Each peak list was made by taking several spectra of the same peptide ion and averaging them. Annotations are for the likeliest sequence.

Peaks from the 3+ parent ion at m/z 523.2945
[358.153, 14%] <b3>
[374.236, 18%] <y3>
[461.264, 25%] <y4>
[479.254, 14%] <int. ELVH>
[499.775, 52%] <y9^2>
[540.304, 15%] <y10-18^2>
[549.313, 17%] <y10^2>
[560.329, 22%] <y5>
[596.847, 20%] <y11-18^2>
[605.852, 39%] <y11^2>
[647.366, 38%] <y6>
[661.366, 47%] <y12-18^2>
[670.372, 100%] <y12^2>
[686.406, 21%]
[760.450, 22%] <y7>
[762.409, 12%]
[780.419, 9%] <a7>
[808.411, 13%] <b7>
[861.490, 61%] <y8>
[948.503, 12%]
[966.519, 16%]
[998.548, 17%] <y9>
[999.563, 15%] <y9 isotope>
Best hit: DLELVHTLSVSLNK
Probability correct: 99%
Modified residues: none | Backbone bonds with an ion: 10 of 13 | Stretches of unproven order: D1-L2, L12-K14

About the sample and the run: Source organism: Zea mays. Fragmentation: CID.